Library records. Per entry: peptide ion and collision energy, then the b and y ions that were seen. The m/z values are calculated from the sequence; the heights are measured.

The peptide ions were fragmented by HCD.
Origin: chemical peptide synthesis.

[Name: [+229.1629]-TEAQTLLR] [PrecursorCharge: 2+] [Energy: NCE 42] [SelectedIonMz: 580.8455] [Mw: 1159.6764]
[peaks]
peak(175.119, 1000) <y1>
peak(288.203, 116) <y2>
peak(331.218, 130) <b1>
peak(460.260, 362) <b2>
peak(502.335, 72) <y4>
peak(531.298, 362) <b3>
peak(630.393, 72) <y5>
peak(659.356, 609) <b4>
peak(701.430, 333) <y6>
peak(760.404, 652) <b5>
peak(830.473, 174) <y7>
peak(873.488, 232) <b6>
//

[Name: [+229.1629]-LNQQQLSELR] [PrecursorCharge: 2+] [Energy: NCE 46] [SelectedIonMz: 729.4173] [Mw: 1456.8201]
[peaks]
peak(175.119, 1000) <y1>
peak(288.203, 720) <y2>
peak(343.254, 550) <b1>
peak(373.214, 10) <y6 2+>
peak(417.246, 70) <y3>
peak(457.297, 620) <b2>
peak(504.278, 110) <y4>
peak(585.356, 470) <b3>
peak(617.362, 90) <y5>
peak(713.414, 400) <b4>
peak(745.420, 50) <y6>
peak(841.473, 260) <b5>
peak(873.479, 60) <y7>
peak(954.557, 40) <b6>
peak(1001.537, 30) <y8>
peak(1041.589, 20) <b7>
peak(1115.580, 70) <y9>
peak(1170.632, 10) <b8>
//

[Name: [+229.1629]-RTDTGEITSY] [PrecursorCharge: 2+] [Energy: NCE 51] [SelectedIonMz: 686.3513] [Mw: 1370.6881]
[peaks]
peak(182.081, 1000) <y1>
peak(269.113, 270) <y2>
peak(380.711, 236) <b5 2+>
peak(386.271, 236) <b1>
peak(445.232, 427) <b6 2+>
peak(487.319, 169) <b2>
peak(602.346, 539) <b3>
peak(703.394, 90) <b4>
peak(760.415, 326) <b5>
peak(889.458, 494) <b6>
//

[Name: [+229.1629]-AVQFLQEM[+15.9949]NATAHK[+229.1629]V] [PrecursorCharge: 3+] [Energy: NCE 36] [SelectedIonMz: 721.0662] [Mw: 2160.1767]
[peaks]
peak(301.207, 150) <b1>
peak(306.705, 360) <y3 2+>
peak(342.224, 110) <y4 2+>
peak(392.748, 120) <y5 2+>
peak(400.276, 220) <b2>
peak(428.266, 90) <y6 2+>
peak(475.344, 590) <y2>
peak(485.288, 60) <y7 2+>
peak(528.334, 650) <b3>
peak(558.805, 50) <y8 2+>
peak(612.403, 670) <y3>
peak(623.327, 30) <y9 2+>
peak(675.403, 1000) <b4>
peak(683.440, 460) <y4>
peak(743.898, 30) <y11 2+>
peak(784.488, 470) <y5>
peak(788.487, 720) <b5>
peak(855.525, 160) <y6>
peak(916.545, 350) <b6>
peak(969.568, 140) <y7>
peak(1045.588, 190) <b7>
peak(1116.603, 20) <y8>
peak(1192.623, 30) <b8>
peak(1245.646, 20) <y9>
//

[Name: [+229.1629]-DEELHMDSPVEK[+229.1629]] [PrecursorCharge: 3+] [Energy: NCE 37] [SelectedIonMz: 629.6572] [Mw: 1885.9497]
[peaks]
peak(345.197, 50) <b1>
peak(351.223, 80) <y4 2+>
peak(376.276, 250) <y1>
peak(394.739, 10) <y5 2+>
peak(427.216, 460) <b5 2+>
peak(474.240, 80) <b2>
peak(492.737, 50) <b6 2+>
peak(505.318, 360) <y2>
peak(550.250, 390) <b7 2+>
peak(586.303, 30) <y8 2+>
peak(593.766, 110) <b8 2+>
peak(603.282, 570) <b3>
peak(604.387, 180) <y3>
peak(642.292, 30) <b9 2+>
peak(701.440, 500) <y4>
peak(716.366, 1000) <b4>
peak(788.472, 270) <y5>
peak(853.425, 100) <b5>
peak(903.498, 230) <y6>
peak(984.466, 10) <b6>
peak(1034.539, 130) <y7>
peak(1099.493, 50) <b7>
peak(1186.525, 20) <b8>
//

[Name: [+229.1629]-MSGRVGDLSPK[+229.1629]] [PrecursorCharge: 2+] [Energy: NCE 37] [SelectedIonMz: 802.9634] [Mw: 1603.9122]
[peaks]
peak(361.211, 135) <b1>
peak(376.276, 219) <y1>
peak(448.243, 94) <b2>
peak(466.745, 104) <b7 2+>
peak(473.328, 917) <y2>
peak(560.361, 229) <y3>
peak(661.365, 135) <b4>
peak(673.445, 688) <y4>
peak(760.434, 42) <b5>
peak(788.472, 240) <y5>
peak(817.455, 42) <b6>
peak(845.493, 135) <y6>
peak(932.482, 1000) <b7>
peak(944.561, 62) <y7>
peak(1045.566, 62) <b8>
peak(1132.598, 73) <b9>
//

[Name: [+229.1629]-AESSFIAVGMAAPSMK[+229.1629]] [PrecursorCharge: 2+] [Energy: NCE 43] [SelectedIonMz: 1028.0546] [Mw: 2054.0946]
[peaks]
peak(301.207, 430) <b1>
peak(376.276, 570) <y1>
peak(430.250, 580) <b2>
peak(507.316, 240) <y2>
peak(517.282, 400) <b3>
peak(594.348, 110) <y3>
peak(604.314, 930) <b4>
peak(691.401, 890) <y4>
peak(751.382, 1000) <b5>
peak(762.438, 190) <y5>
peak(833.475, 70) <y6>
peak(864.466, 570) <b6>
peak(935.504, 480) <b7>
peak(964.516, 20) <y7>
peak(1021.537, 90) <y8>
peak(1034.572, 100) <b8>
peak(1091.593, 150) <b9>
peak(1120.606, 20) <y9>
peak(1191.643, 20) <y10>
peak(1222.634, 30) <b10>
peak(1293.671, 20) <b11>
//

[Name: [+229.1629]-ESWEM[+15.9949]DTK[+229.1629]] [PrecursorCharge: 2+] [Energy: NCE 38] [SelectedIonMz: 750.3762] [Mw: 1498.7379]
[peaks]
peak(359.213, 480) <b1>
peak(376.276, 320) <y1>
peak(446.245, 310) <b2>
peak(477.323, 1000) <y2>
peak(592.350, 170) <y3>
peak(632.324, 170) <b3>
peak(739.386, 30) <y4>
peak(761.367, 290) <b4>
peak(868.428, 20) <y5>
peak(908.402, 10) <b5>
peak(1023.429, 60) <b6>
peak(1054.508, 10) <y6>
peak(1141.540, 20) <y7>
//

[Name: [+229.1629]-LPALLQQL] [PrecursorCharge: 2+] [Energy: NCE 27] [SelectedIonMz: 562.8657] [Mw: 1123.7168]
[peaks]
peak(132.102, 30) <y1>
peak(260.160, 290) <y2>
peak(343.254, 130) <b1>
peak(388.219, 70) <y3>
peak(501.303, 10) <y4>
peak(511.344, 170) <b3>
peak(624.428, 1000) <b4>
peak(737.512, 750) <b5>
peak(865.571, 500) <b6>
peak(993.629, 10) <b7>
//

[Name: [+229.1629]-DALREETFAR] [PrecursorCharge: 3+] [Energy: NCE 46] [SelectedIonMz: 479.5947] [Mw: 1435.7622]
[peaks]
peak(175.119, 1000) <y1>
peak(246.156, 150) <y2>
peak(343.213, 110) <b4 2+>
peak(345.197, 670) <b1>
peak(393.224, 160) <y3>
peak(407.735, 50) <b5 2+>
peak(416.234, 800) <b2>
peak(454.733, 30) <y7 2+>
peak(472.256, 210) <b6 2+>
peak(494.272, 270) <y4>
peak(511.275, 40) <y8 2+>
peak(522.780, 130) <b7 2+>
peak(529.318, 250) <b3>
peak(546.793, 150) <y9 2+>
peak(596.314, 60) <b8 2+>
peak(623.315, 140) <y5>
peak(752.357, 170) <y6>
//